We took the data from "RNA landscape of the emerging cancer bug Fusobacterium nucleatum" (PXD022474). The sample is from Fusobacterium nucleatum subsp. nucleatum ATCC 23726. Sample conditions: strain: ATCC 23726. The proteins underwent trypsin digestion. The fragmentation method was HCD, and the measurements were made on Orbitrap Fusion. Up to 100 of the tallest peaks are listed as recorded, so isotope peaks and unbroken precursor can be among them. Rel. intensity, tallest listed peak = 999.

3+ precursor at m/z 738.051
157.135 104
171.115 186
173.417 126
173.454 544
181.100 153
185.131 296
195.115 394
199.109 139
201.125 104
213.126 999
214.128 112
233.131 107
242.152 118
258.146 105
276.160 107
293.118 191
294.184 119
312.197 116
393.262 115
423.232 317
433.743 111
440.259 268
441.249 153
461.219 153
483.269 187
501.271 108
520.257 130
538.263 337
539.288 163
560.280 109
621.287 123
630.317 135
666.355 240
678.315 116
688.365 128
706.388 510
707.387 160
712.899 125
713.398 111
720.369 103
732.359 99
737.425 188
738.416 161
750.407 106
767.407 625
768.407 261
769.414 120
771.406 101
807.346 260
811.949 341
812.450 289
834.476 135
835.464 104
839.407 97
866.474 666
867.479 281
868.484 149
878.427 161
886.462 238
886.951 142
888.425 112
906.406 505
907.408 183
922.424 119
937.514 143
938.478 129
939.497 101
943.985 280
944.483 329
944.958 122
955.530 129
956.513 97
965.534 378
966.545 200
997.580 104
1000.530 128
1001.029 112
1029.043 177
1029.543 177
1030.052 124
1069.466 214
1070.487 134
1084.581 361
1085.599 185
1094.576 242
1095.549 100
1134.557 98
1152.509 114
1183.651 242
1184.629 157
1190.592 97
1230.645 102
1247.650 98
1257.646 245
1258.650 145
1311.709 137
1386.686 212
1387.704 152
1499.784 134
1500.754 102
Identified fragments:
y2	276.16
y3	423.23
y4	538.26
y5	666.36
y6	767.41
y7	866.47
y7²⁺	433.74
y8	965.53
y8²⁺	483.27
y9	1094.58
y10	1257.65
y11	1386.69
y12	1499.78
y12²⁺	750.41
y15²⁺	886.46
y16²⁺	943.99
y17²⁺	1000.53
y18²⁺	1029.04
b2	213.13
b4	441.25
b9	955.53
b11	1247.65
y2-H2O	258.15
y4-H2O	520.26
y9-NH3²⁺	539.29
b2-H2O	195.12
b9-H2O	937.51
b9-NH3	938.48
b16-NH3²⁺	886.95
a2	185.13
b2 isotope	214.13
y6 isotope	768.41
y6 2nd isotope	769.41
y7 isotope	867.48
y7 2nd isotope	868.48
y16²⁺ isotope	944.48
y8 isotope	966.55
y17²⁺ isotope	1001.03
y18²⁺ isotope	1029.54
y18²⁺ 2nd isotope	1030.05
y10 isotope	1258.65
Best match: (+42.01)-IGIDGSKLEYEVVTKDFEK [85%]
Mods: acetylation on the N-terminus
Backbone bonds with an ion: 15 of 18
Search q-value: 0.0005
Residues whose order the peaks leave open: G5-K7, E18-K19